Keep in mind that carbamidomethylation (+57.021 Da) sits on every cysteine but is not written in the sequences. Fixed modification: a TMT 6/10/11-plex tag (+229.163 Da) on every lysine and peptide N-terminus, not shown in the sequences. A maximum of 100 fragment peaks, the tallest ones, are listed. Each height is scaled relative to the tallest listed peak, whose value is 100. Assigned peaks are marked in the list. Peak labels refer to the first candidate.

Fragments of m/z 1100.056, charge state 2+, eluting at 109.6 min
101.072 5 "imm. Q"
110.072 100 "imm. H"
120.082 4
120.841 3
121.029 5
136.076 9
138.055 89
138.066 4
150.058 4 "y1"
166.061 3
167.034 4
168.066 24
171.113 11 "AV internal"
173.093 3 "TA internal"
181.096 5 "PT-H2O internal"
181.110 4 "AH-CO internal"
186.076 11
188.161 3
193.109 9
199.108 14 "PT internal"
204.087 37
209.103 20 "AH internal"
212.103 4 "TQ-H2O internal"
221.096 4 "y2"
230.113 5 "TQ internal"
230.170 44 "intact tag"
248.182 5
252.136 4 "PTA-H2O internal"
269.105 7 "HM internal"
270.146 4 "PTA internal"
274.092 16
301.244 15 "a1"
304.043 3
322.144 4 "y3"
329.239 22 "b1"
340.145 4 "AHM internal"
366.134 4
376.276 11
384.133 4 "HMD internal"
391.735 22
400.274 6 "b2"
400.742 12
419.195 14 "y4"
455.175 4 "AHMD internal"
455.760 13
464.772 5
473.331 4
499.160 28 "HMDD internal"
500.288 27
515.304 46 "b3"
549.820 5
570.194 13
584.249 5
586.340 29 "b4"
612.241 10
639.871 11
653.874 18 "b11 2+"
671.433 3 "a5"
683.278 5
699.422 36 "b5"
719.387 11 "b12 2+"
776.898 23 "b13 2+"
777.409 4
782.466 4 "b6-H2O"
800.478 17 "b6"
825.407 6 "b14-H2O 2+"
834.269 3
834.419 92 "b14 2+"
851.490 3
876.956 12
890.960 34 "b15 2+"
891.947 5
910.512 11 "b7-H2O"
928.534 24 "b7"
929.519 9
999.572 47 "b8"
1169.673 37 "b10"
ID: VADALTQAVAHMDDLPTAM
Chance of being right: 99%
Formula: C91[13C]4H156N23[15N]O31S2
Calculated monoisotopic mass: 2198.0914 Da
Intensity explained: 65%
Backbone bonds with an ion: 17 of 18
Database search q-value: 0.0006
Neutral mass: 2198.097 Da
Residues the ladder does not order: V9-A10

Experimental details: Sample species: Felis catus. The protease used was trypsin. Measured on Q Exactive.